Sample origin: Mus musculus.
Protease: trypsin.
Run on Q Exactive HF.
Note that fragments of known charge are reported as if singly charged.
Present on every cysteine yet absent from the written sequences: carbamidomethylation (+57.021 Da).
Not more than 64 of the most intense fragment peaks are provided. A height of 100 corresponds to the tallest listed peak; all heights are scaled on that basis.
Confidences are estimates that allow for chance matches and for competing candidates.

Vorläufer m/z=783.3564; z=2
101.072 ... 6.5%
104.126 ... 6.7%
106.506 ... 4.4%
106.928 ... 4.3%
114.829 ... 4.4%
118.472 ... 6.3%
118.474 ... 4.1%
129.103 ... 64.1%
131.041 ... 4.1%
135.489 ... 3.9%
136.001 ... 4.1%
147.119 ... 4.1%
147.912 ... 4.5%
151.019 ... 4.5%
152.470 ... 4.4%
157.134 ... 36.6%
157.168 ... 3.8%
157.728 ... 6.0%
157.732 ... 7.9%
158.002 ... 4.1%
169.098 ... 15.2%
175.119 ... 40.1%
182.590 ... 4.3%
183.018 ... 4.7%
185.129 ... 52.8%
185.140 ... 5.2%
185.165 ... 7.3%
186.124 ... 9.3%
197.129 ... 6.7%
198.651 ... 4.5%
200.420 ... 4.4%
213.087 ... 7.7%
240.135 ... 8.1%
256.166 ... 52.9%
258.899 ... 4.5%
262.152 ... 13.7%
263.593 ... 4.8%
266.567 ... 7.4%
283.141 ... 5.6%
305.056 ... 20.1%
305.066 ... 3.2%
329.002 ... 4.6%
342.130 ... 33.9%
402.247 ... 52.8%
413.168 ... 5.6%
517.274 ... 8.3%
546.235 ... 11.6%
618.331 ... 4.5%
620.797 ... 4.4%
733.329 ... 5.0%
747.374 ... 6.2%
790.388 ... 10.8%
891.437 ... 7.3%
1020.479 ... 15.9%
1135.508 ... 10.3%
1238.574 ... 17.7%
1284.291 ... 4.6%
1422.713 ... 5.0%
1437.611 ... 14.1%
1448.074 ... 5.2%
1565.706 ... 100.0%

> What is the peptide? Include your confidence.
* KGNMDETCIDQVR (99%)

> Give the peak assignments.
* 1565.71 = precursor
* 402.25 = y3
* 175.12 = y1
* 1020.48 = y8
* 169.10 = b2-NH3
* 1437.61 = y12
* 546.24 = b5
* 790.39 = y6
* 1135.51 = y9
* 186.12 = b2
* 517.27 = y4
* 891.44 = y7
* 101.07 = immonium Q
* 283.14 = b3-NH3

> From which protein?
Lysine-rich nucleolar protein 1 (Knop1, Q9Z2Q2), residues 323 to 335.

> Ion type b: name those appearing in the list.
b2 and b5.

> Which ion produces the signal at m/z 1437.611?
Ion: y12. m/z: 1437.611. Corresponds to the last 12 residues (GNMDETCIDQVR), charge 1+.

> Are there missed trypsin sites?
After K1; 1 in total.